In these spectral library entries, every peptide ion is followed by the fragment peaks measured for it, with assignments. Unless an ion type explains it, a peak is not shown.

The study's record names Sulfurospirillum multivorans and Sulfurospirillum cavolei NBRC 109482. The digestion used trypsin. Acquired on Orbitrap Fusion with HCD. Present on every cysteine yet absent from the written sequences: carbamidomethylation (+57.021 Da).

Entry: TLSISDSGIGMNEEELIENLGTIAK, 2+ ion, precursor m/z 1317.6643
129.102	8	y1-18
147.113	11	y1
187.144	29	a2
201.123	19	y2-17
215.139	38	b2
218.150	33	y2
284.160	65	b3-18
288.155	9	internal SIS
302.171	50	b3
331.234	21	y3
347.120	6	internal SDSG
387.260	8	a4
397.244	32	b4-18
403.182	14	internal SISD
415.255	6	b4
432.282	17	y4
484.277	9	b5-18
489.303	75	y5
502.287	9	b5
599.304	11	b6-18
602.388	31	y6
617.314	9	b6
686.336	9	b7-18
704.347	6	b7
716.431	55	y7
743.358	38	b8-18
761.369	20	b8
827.464	8	y8-18
828.444	8	y8-17
845.473	100	y8
856.442	22	b9-18
874.453	12	b9
913.463	11	b10-18
958.557	51	y9
1071.641	34	y10
1200.684	25	y11
1329.728	21	y12
1458.768	14	y13
1572.812	28	y14
1703.852	11	y15
1760.873	46	y16
Conf.: secure, 99%

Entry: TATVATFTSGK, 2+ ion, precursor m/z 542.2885
120.081	5	imm. F
129.102	24	y1-18
130.086	5	y1-17
145.097	100	a2
147.113	10	y1
173.092	79	b2
186.124	5	y2-18
204.134	11	y2
254.150	7	internal ATV-18
256.129	36	b3-18
272.160	4	internal ATV
274.140	24	b3
291.166	21	y3
355.198	13	b4-18
373.208	3	b4
392.214	20	y4
426.235	3	b5-18
539.283	10	y5
640.331	17	y6
693.359	4	y7-18
711.368	39	y7
810.437	9	y8
911.484	7	y9
Conf.: secure, 99%

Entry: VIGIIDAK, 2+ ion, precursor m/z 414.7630
129.102	95	y1-18
130.086	42	y1-17
147.113	88	y1
185.165	100	a2
201.124	34	y2-17
213.160	15	b2
218.150	45	y2
333.177	31	y3
446.262	21	y4
616.368	74	y6
729.453	11	y7
Conf.: secure, 99%

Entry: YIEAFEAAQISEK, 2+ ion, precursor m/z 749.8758
120.081	8	imm. F
129.102	7	y1-18
136.076	49	imm. Y
147.113	5	y1
201.087	5	internal EA
242.150	4	internal QI
243.134	5	internal IE
249.160	100	a2
271.140	2	internal AAQ
277.118	5	internal FE
277.155	35	b2
314.171	5	internal IEA
348.155	8	internal EAF
363.188	16	y3
406.197	17	b3
419.193	3	internal AFEA
476.272	12	y4
477.235	8	b4
587.304	3	y5-17
604.331	9	y5
675.368	18	y6
746.406	26	y7
857.438	3	y8-18
875.448	27	y8
1022.517	28	y9
1093.554	24	y10
1204.585	6	y11-18
1222.597	39	y11
Conf.: secure, 99%

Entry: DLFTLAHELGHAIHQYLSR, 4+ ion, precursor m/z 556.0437
110.071	11	imm. H
120.081	27	imm. F
136.076	4	imm. Y
175.119	2	y1
187.144	8	internal TL-28
201.123	100	a2
209.104	5	internal AH
215.139	6	internal TL
221.128	10	internal FT-28
229.118	17	b2
231.113	4	internal FT-18
249.123	6	internal FT
262.151	3	y2
267.109	3	internal HE
322.187	2	internal LAH
338.146	3	internal AHE
375.235	3	y3
402.211	11	y6^2
458.753	3	y7^2
520.939	13	y13^3
538.298	6	y4
544.618	10	y14^3
562.802	3	y9^2
582.312	13	y15^3
591.313	7	y10^2
615.996	22	y16^3
647.855	7	y11^2
665.018	30	y17^3
703.370	3	y12-18^2
703.872	4	y12-18^2 M+1
712.377	13	y12^2
780.905	20	y13^2
803.416	16	y6
816.424	13	y14^2
872.967	7	y15^2
916.499	6	y7
923.491	3	y16^2
987.538	5	y8
Conf.: secure, 99%

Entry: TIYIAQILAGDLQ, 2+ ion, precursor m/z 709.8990
130.050	43	y1-17
136.076	18	imm. Y
147.076	100	y1
157.134	4	internal IA-28
185.129	5	internal IA
187.144	34	a2
199.181	5	internal IL-28
200.103	5	internal AQ
215.139	34	b2
227.176	5	internal IL
242.150	5	y2-18
243.134	7	y2-17
244.093	17	internal AGD
249.160	9	internal IY-28
260.160	33	y2
277.155	12	internal IY
313.187	13	internal IAQ
348.192	4	internal YIA
357.177	28	y3-18
358.161	4	y3-17
360.192	4	b3-18
378.202	37	b3
426.272	8	internal IAQI
432.209	7	y4
463.292	4	a4
473.276	5	b4-18
476.251	9	internal YIAQ
485.236	5	y5-18
491.287	13	b4
503.246	13	y5
544.314	13	b5-18
562.324	10	b5
598.320	7	y6-18
616.331	17	y6
672.373	14	b6-18
690.383	17	b6
729.415	4	y7
785.457	13	b7-18
803.468	22	b7
839.457	4	y8-18
898.541	5	b8-18
916.552	4	b8
Conf.: secure, 99%